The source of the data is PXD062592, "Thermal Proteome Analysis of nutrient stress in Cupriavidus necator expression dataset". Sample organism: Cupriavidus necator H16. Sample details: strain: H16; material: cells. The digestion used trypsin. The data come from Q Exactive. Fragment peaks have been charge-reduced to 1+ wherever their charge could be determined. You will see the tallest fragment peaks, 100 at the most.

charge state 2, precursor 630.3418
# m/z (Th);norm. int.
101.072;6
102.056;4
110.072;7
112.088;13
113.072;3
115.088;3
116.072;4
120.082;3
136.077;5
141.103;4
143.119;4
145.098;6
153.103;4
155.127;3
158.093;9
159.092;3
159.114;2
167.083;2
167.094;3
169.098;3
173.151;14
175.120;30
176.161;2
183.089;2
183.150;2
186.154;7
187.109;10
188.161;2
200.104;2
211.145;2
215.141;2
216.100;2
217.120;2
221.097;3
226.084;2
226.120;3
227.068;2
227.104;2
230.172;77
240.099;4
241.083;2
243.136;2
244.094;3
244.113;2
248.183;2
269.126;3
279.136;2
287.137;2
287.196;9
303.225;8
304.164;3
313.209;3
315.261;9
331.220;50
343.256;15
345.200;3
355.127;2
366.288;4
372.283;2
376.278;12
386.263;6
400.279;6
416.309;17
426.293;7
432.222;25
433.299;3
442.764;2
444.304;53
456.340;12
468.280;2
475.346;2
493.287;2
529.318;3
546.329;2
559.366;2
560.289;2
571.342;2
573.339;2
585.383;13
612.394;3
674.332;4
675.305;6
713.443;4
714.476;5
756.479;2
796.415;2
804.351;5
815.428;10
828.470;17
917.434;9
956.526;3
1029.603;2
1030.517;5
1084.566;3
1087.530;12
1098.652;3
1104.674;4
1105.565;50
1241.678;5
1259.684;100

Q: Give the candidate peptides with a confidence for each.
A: [TMT6plex]-LIEQDQER
Confidence in the match: secure, 99%

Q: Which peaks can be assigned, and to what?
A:
175.12: y1
304.16: y2
432.22: y3
675.31: y5
804.35: y6
917.43: y7
343.26: b1
456.34: b2
585.38: b3
713.44: b4
828.47: b5
956.53: b6
158.09: y1-17
287.14: y2-17
315.26: a1
1259.68: precursor
101.07: immonium Q
102.06: immonium E
112.09: immonium R-17
230.17: tag ion